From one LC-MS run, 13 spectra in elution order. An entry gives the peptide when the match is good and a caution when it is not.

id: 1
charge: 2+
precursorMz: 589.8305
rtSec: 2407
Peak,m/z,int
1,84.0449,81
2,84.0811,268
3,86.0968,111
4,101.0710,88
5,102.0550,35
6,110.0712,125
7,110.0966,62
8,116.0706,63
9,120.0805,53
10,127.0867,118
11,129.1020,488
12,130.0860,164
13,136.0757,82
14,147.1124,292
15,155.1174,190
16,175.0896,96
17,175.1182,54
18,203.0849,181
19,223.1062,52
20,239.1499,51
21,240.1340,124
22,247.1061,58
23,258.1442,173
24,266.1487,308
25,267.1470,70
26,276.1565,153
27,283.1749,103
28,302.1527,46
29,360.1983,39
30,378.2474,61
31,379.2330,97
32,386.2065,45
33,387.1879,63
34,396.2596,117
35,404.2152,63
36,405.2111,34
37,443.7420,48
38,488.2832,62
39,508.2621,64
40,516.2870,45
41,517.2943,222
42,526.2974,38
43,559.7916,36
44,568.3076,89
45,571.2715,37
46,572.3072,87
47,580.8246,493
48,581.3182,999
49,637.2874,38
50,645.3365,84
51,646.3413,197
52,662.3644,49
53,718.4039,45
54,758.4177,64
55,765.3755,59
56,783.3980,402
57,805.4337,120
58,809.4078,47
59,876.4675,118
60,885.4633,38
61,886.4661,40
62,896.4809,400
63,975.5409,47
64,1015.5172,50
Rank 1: [+26.0157]-QKLHELQEK
P(correct): 0.50
Measured neutral mass: 1177.646 Da
Interpreted peaks: 147.1124 (y1), 276.1565 (y2), 404.2152 (y3), 517.2943 (y4), 646.3413 (y5), 783.3980 (y6), 896.4809 (y7), 283.1749 (b2), 396.2596 (b3), 662.3644 (b5), 129.1020 (y1-H2O), 130.0860 (y1-NH3), 258.1442 (y2-H2O), 386.2065 (y3-H2O), 387.1879 (y3-NH3), 765.3755 (y6-H2O), 266.1487 (b2-NH3), 378.2474 (b3-H2O), 379.2330 (b3-NH3), 516.2870 (b4-NH3), 645.3365 (b5-NH3), 758.4177 (b6-NH3), 886.4661 (b7-NH3), 443.7420 (b7-NH3++), 1015.5172 (b8-NH3), 508.2621 (b8-NH3++), 127.0867 (a1), 580.8246 (p-H2O++), 581.3182 (p-NH3++), 84.0449 (imm(E-H2O)), 84.0811 (imm(K-NH3)), 86.0968 (imm(L/I)), 101.0710 (imm(Q)), 102.0550 (imm(E)), 110.0712 (imm(H))

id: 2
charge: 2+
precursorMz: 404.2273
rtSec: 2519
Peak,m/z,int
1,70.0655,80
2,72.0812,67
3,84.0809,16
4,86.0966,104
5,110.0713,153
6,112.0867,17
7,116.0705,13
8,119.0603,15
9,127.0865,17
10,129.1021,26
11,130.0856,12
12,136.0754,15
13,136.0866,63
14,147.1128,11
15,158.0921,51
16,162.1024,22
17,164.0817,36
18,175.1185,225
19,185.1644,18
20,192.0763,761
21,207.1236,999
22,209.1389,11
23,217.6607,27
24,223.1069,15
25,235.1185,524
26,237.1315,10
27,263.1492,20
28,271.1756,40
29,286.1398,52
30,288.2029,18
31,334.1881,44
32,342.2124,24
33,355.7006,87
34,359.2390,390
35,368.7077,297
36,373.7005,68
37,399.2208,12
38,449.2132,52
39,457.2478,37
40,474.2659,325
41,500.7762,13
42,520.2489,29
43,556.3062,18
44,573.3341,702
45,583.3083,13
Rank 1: [+26.0157]-AHVDALR
P(correct): 0.85
Measured neutral mass: 806.440 Da
Order not shown by the fragments: none
Interpreted peaks: 175.1185 (y1), 288.2029 (y2), 359.2390 (y3), 474.2659 (y4), 573.3341 (y5), 355.7006 (y6++), 235.1185 (b2), 334.1881 (b3), 449.2132 (b4), 520.2489 (b5), 158.0921 (y1-NH3), 271.1756 (y2-NH3), 342.2124 (y3-NH3), 556.3062 (y5-NH3), 70.0655 (a1), 207.1236 (a2), 286.1398 (internal VDA), 399.2208 (internal VDAL), 72.0812 (imm(V)), 86.0966 (imm(L/I)), 110.0713 (imm(H)), 112.0867 (imm(R-NH3))

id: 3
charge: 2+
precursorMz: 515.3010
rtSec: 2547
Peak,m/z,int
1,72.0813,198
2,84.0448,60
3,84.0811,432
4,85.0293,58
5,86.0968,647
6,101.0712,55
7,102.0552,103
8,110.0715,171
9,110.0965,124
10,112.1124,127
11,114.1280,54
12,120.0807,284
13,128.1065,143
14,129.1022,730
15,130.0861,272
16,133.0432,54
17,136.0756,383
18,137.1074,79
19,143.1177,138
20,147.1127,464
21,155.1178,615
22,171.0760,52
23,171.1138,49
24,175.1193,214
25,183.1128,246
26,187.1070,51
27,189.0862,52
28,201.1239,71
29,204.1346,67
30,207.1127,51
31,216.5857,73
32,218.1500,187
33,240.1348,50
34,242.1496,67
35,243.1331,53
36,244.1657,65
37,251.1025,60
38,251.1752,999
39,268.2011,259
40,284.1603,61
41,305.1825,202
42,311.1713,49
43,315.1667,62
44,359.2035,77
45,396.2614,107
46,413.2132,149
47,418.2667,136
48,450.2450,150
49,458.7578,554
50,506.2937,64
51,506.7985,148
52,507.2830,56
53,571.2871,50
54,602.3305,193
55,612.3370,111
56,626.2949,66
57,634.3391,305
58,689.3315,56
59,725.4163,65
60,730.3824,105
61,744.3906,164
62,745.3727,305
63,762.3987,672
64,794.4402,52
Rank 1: [+26.0157]-IKQSELSAK
P(correct): 0.85
Measured neutral mass: 1028.587 Da
Order not shown by the fragments: I1-K2
Interpreted peaks: 147.1127 (y1), 218.1500 (y2), 305.1825 (y3), 418.2667 (y4), 634.3391 (y6), 762.3987 (y7), 268.2011 (b2), 396.2614 (b3), 242.1496 (b4++), 612.3370 (b5), 725.4163 (b6), 129.1022 (y1-H2O), 130.0861 (y1-NH3), 201.1239 (y2-NH3), 744.3906 (y7-H2O), 745.3727 (y7-NH3), 251.1752 (b2-NH3), 794.4402 (b7-H2O), 112.1124 (a1), 506.2937 (p-H2O++), 243.1331 (internal EL), 84.0448 (imm(E-H2O)), 84.0811 (imm(K-NH3)), 86.0968 (imm(L/I)), 101.0712 (imm(Q)), 102.0552 (imm(E))

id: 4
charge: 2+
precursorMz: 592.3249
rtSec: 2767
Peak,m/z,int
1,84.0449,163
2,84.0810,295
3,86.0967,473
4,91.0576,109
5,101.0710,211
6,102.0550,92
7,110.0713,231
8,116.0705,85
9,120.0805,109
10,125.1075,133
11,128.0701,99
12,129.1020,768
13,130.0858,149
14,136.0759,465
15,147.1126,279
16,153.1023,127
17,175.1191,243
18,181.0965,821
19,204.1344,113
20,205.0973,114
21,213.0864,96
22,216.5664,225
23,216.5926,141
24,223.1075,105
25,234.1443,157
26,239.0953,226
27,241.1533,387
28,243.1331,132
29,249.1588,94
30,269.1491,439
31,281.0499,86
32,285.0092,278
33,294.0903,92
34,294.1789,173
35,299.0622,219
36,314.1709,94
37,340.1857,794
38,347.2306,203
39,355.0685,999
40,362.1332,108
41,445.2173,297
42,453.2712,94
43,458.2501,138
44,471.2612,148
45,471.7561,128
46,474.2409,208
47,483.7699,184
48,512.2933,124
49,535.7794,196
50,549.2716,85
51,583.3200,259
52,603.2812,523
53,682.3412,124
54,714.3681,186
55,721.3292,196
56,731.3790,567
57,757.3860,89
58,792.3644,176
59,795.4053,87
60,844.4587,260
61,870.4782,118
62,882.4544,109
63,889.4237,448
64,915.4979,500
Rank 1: [+26.0157]-LEALKENGGAR
P(correct): 0.50
Measured neutral mass: 1182.635 Da
Interpreted peaks: 175.1191 (y1), 474.2409 (y5), 603.2812 (y6), 731.3790 (y7), 844.4587 (y8), 915.4979 (y9), 458.2501 (y9++), 269.1491 (b2), 340.1857 (b3), 453.2712 (b4), 241.1533 (a2), 583.3200 (p-H2O++), 314.1709 (internal EAL), 84.0449 (imm(E-H2O)), 84.0810 (imm(K-NH3)), 86.0967 (imm(L/I)), 102.0550 (imm(E))

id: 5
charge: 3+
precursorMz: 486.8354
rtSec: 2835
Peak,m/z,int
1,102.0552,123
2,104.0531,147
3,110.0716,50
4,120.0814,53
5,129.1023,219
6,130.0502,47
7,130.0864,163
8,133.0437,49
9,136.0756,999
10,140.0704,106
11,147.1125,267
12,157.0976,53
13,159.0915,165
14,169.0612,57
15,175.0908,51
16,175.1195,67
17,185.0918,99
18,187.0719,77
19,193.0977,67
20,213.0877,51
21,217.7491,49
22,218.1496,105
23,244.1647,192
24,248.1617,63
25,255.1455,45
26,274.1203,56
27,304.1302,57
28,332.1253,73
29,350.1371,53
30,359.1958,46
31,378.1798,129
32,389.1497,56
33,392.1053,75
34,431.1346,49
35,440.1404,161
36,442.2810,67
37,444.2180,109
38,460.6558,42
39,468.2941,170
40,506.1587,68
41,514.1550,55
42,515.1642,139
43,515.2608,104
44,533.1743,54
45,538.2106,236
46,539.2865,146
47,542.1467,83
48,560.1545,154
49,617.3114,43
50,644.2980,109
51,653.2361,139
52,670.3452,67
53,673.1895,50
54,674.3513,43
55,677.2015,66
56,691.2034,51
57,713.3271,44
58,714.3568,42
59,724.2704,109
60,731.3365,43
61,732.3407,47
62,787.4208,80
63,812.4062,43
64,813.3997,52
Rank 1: ETYGEMADC[+57.0215]C[+57.0215]AK with an aluminium ion in place of three protons (+23.958 Da) (unlocalised)
P(correct): 0.90
Measured neutral mass: 1457.484 Da
Interpreted peaks: 147.1125 (y1), 218.1496 (y2), 378.1798 (y3), 538.2106 (y4), 677.2015 (y5), 440.1404 (y7++), 533.1743 (y9++), 129.1023 (y1-H2O), 130.0864 (y1-NH3), 431.1346 (y7-H2O++), 213.0877 (b2-H2O), 102.0552 (a1), 332.1253 (internal EMA), 350.1371 (internal YGE), 389.1497 (internal GEMA), 392.1053 (internal C[+57.0215]C[+57.0215]A), 104.0531 (imm(M)), 133.0437 (imm(C(cam))), 136.0756 (imm(Y))

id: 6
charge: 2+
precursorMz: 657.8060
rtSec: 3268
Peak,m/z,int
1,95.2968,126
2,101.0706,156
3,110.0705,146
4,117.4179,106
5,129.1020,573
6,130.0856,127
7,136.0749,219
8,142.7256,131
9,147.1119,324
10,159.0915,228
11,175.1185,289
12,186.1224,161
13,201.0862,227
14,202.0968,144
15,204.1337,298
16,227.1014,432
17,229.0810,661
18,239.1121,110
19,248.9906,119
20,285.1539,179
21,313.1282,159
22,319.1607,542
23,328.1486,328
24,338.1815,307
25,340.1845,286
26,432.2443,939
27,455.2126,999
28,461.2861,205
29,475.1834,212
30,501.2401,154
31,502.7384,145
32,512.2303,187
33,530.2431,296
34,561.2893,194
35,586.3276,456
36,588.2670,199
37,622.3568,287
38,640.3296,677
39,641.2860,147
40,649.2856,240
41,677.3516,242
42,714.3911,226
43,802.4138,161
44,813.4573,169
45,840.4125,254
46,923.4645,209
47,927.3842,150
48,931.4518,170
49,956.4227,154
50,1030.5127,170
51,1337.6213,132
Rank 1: [+26.0157]-SDVM[+15.9949]YTDWKK
P(correct): 0.85
Measured neutral mass: 1313.597 Da
Order not shown by the fragments: S1-D2, T6-D7, W8-K9
Interpreted peaks: 147.1119 (y1), 461.2861 (y3), 677.3516 (y5), 840.4125 (y6), 229.0810 (b2), 328.1486 (b3), 475.1834 (b4), 129.1020 (y1-H2O), 130.0856 (y1-NH3), 201.0862 (a2), 649.2856 (p-NH3++), 136.0749 (imm(Y)), 159.0915 (imm(W))

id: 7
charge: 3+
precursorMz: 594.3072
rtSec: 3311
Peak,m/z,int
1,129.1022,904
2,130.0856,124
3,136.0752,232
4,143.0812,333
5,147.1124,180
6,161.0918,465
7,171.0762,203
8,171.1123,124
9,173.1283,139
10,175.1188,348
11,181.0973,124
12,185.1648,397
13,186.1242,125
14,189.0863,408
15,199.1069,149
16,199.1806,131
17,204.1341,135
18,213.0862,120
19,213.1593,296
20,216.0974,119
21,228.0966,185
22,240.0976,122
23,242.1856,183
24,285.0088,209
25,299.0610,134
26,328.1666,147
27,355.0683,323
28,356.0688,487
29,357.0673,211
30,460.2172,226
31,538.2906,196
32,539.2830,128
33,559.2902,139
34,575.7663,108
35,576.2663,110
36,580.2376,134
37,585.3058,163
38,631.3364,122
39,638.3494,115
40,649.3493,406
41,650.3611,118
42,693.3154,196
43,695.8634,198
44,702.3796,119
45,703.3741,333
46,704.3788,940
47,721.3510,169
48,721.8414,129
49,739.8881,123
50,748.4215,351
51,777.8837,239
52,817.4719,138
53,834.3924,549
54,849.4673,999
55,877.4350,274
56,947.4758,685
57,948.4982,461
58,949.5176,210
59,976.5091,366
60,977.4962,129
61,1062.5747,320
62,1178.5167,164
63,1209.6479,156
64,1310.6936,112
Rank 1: STGGAPTFNVTVTK[+57.0215]TDK
P(correct): 0.60
Other possibilities: STGGAPTFNVTVTKTD[+57.0215]K - 0.15
Too few site-determining ions to place the modification firmly.
Measured neutral mass: 1779.900 Da
Interpreted peaks (top candidate): 147.1124 (y1), 649.3493 (y5), 748.4215 (y6), 849.4673 (y7), 1062.5747 (y9), 1209.6479 (y10), 1310.6936 (y11), 704.3788 (y12++), 739.8881 (y13++), 189.0863 (b2), 129.1022 (y1-H2O), 130.0856 (y1-NH3), 631.3364 (y5-H2O), 695.8634 (y12-NH3++), 171.0762 (b2-H2O), 228.0966 (b3-H2O), 161.0918 (a2), 216.0974 (internal TGG), 460.2172 (internal PTFN), 559.2902 (internal PTFNV)

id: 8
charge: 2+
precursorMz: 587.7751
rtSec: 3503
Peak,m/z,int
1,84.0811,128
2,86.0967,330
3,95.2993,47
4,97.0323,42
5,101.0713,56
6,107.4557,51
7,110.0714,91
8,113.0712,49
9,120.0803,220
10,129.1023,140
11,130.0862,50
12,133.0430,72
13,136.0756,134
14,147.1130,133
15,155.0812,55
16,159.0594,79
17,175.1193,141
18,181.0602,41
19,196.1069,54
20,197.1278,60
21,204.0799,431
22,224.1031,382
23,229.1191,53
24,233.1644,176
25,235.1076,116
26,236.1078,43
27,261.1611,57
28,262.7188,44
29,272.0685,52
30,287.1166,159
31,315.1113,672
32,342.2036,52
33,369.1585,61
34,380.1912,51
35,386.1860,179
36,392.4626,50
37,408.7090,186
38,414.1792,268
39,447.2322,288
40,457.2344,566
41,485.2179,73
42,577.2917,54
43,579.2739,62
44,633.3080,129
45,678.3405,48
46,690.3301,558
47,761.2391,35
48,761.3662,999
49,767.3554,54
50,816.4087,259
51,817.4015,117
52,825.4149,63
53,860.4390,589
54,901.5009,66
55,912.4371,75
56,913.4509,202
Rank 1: [+26.0157]-C[+57.0215]QVAGWGSQR
P(correct): 0.90
Measured neutral mass: 1173.536 Da
Order not shown by the fragments: C1-Q2, G7-Q9
Interpreted peaks: 175.1193 (y1), 447.2322 (y4), 633.3080 (y5), 690.3301 (y6), 761.3662 (y7), 860.4390 (y8), 315.1113 (b2), 414.1792 (b3), 485.2179 (b4), 159.0594 (a1), 287.1166 (a2), 386.1860 (a3), 101.0713 (imm(Q)), 133.0430 (imm(C(cam)))

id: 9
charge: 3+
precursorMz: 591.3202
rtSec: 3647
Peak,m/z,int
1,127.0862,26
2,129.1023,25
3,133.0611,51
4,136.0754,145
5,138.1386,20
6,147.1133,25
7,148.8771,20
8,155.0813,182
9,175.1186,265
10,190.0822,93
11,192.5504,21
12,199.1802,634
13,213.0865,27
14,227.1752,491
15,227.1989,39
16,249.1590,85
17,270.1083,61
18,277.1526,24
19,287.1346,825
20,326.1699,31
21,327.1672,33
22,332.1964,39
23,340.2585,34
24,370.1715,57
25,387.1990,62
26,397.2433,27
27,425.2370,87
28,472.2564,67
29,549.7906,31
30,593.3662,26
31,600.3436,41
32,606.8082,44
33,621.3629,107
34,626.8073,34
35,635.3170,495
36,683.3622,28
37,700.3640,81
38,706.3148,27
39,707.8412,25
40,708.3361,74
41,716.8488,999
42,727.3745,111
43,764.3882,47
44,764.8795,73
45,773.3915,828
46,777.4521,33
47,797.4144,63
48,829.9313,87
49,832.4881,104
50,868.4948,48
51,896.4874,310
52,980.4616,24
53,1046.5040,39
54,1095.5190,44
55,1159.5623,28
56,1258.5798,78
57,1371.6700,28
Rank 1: LILEHQEKANRLQR, carrying an aluminium ion in place of three protons (+23.958 Da) at an undetermined site
P(correct): 0.40
Measured neutral mass: 1770.939 Da
Interpreted peaks: 175.1186 (y1), 716.8488 (y11++), 773.3915 (y12++), 829.9313 (y13++), 227.1752 (b2), 340.2585 (b3), 707.8412 (y11-H2O++), 708.3361 (y11-NH3++), 764.3882 (y12-H2O++), 764.8795 (y12-NH3++), 199.1802 (a2)

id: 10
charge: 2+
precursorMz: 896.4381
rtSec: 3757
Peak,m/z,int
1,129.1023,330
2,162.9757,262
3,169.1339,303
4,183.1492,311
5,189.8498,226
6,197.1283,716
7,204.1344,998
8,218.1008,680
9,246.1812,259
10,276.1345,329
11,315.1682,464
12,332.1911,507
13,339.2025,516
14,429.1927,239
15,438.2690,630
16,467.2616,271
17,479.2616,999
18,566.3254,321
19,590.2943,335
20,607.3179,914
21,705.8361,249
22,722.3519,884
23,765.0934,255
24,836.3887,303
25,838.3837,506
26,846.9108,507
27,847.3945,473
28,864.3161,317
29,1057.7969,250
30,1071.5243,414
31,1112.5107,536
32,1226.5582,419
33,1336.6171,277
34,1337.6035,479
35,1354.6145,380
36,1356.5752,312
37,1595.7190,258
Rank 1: VPLQQNFQDN[+0.9840]QFQGK
P(correct): 0.75
Other possibilities: VPLQQNFQ[+0.9840]DNQFQGK - 0.15
Too few site-determining ions to place the modification firmly.
Measured neutral mass: 1790.862 Da
Interpreted peaks (top candidate): 204.1344 (y2), 332.1911 (y3), 479.2616 (y4), 607.3179 (y5), 722.3519 (y6), 1112.5107 (y9), 1226.5582 (y10), 1354.6145 (y11), 1595.7190 (y13), 846.9108 (y14++), 197.1283 (b2), 438.2690 (b4), 566.3254 (b5), 129.1023 (y1-H2O), 315.1682 (y3-NH3), 590.2943 (y5-NH3), 1336.6171 (y11-H2O), 838.3837 (y14-NH3++), 169.1339 (a2), 276.1345 (internal FQ), 339.2025 (internal PLQ), 467.2616 (internal PLQQ)

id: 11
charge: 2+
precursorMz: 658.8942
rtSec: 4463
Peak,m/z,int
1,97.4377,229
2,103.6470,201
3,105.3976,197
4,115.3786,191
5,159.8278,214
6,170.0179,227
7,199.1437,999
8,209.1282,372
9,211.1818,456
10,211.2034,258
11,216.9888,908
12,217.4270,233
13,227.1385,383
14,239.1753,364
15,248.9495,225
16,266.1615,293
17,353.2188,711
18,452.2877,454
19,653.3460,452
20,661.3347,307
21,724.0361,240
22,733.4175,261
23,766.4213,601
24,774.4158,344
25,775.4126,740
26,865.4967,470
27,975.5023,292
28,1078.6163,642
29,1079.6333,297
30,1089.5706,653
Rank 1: [+26.0157]-LVNVVLGAHNVR
P(correct): 0.35
Measured neutral mass: 1315.774 Da
Interpreted peaks: 653.3460 (y6), 766.4213 (y7), 865.4967 (y8), 1078.6163 (y10), 239.1753 (b2), 353.2188 (b3), 452.2877 (b4), 211.1818 (a2)

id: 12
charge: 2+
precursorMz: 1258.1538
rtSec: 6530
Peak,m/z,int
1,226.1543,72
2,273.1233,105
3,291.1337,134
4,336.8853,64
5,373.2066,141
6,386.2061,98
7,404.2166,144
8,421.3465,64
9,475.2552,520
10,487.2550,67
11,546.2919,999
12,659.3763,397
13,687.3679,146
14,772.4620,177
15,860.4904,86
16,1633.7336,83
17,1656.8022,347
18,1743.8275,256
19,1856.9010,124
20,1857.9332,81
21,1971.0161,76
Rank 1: [+26.0157]-YTIAALLSPYSYSTTAVVTNPKE
P(correct): 0.40
Measured neutral mass: 2514.293 Da
Interpreted peaks: 373.2066 (y3), 487.2550 (y4), 687.3679 (y6), 1656.8022 (y15), 1743.8275 (y16), 1856.9010 (y17), 291.1337 (b2), 404.2166 (b3), 475.2552 (b4), 546.2919 (b5), 659.3763 (b6), 772.4620 (b7), 273.1233 (b2-H2O), 386.2061 (b3-H2O), 226.1543 (internal PK)

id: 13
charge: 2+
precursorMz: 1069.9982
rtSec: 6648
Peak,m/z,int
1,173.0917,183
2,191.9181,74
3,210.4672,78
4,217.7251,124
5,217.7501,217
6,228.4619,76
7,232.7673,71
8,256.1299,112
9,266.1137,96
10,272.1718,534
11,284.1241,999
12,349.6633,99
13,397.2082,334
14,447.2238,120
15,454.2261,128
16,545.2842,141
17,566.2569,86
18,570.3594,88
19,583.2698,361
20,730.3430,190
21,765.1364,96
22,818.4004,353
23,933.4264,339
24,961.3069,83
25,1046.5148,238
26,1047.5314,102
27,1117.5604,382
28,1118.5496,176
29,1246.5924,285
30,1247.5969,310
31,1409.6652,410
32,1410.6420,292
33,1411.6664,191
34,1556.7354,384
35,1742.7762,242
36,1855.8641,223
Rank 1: [+26.0157]-EQLGEFYEALDC[+57.0215]LC[+57.0215]IPR
P(correct): 0.90
Measured neutral mass: 2137.982 Da
Order not shown by the fragments: E1-Q2, C12-L13, C14-I15, P16-R17
Interpreted peaks: 272.1718 (y2), 545.2842 (y4), 818.4004 (y6), 933.4264 (y7), 1046.5148 (y8), 1117.5604 (y9), 1246.5924 (y10), 1409.6652 (y11), 1556.7354 (y12), 1742.7762 (y14), 1855.8641 (y15), 284.1241 (b2), 397.2082 (b3), 454.2261 (b4), 583.2698 (b5), 730.3430 (b6), 266.1137 (b2-H2O), 566.2569 (b5-NH3), 256.1299 (a2), 447.2238 (internal LGEF), 1247.5969 (y10 iso1)

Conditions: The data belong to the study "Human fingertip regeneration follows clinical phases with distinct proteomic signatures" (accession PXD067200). Organism(s): Homo sapiens. Human fingertip amputations were treated with a silicone finger cap with a reservoir from which wound fluid was collected at regular intervals during regeneration. Wound fluid proteomes were profiled by gel-based LC-MS/MS to characterize four clinically defined regeneration phases (coagulation, hypergranulation, proliferation, epithelialization). Each wound fluid sample was separated on a gel and cut into several regions that were measured separately. Digestion protease: trypsin. Recorded on Q Exactive HF.